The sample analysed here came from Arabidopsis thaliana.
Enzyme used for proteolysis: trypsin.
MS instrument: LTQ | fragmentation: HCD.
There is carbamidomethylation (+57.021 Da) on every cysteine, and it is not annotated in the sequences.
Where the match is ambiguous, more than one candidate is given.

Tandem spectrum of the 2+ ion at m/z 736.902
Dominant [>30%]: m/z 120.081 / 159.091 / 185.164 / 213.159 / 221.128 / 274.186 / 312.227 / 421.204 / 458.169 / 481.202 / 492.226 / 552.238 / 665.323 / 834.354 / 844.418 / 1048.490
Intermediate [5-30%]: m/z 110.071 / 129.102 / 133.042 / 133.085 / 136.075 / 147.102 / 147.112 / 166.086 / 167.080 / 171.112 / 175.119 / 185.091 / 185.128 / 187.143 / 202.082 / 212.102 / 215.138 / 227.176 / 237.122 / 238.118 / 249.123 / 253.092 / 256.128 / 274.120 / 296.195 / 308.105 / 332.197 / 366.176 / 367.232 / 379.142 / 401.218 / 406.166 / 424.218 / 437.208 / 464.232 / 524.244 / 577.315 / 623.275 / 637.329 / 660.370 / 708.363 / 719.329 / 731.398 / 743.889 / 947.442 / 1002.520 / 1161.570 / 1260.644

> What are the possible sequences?
IVVLTIDQDSDVR
Conf.: 0.99

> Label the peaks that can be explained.
175.119: y1, 185.164: a2, 213.159: b2, 274.186: y2, 312.227: b3, 719.329: y6, 834.354: y7, 947.442: y8, 1048.490: y9, 1161.570: y10, 1260.644: y11